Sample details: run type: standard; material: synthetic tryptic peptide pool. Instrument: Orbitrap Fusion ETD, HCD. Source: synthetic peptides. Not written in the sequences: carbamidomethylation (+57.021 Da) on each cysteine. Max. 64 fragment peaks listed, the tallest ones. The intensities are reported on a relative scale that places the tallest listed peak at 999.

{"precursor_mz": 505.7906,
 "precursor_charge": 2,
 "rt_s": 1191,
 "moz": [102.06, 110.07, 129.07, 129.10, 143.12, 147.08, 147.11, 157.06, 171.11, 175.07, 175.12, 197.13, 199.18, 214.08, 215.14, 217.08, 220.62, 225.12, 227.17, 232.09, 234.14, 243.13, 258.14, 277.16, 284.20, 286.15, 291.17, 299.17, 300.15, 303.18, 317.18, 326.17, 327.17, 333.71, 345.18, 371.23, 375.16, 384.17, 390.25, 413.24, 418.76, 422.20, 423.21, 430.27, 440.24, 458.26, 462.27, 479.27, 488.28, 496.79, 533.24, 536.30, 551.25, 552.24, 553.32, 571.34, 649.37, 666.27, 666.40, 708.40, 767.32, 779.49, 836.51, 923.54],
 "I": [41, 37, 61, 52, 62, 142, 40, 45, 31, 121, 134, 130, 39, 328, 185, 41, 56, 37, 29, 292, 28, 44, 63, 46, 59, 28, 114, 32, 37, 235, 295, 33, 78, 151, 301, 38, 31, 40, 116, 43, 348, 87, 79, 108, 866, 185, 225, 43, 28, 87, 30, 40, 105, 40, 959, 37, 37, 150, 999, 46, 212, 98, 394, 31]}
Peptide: SSGLLIHQR
Probability: 99%
Cleavages seen: 8 of 8
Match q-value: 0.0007
Neutral mass: 1009.567 Da
Cleavage: one end was not made by the enzyme
Order not shown by the fragments: none
Matched peaks: 110.07 = Imm-H, 143.12 = internal GL-CO, 147.08 = a2, 157.06 = b2-H2O, 171.11 = internal GL, 175.07 = b2, 175.12 = y1, 199.18 = internal LL-CO, 214.08 = b3-H2O, 227.17 = internal LL, 232.09 = b3, 258.14 = internal SGL, 277.16 = y4^2, 284.20 = internal GLL, 286.15 = y2-NH3, 303.18 = y2, 317.18 = a4, 327.17 = b4-H2O, 333.71 = y5^2, 345.18 = b4, 371.23 = internal SGLL, 390.25 = y6^2, 418.76 = y7^2, 423.21 = y3-NH3, 430.27 = a5, 440.24 = y3, 458.26 = b5, 462.27 = y8^2, 496.79 = parent-H2O^2, 536.30 = y4-NH3, 553.32 = y4, 571.34 = b6, 649.37 = y5-NH3, 666.40 = y5, 708.40 = b7, 779.49 = y6, 836.51 = y7, 923.54 = y8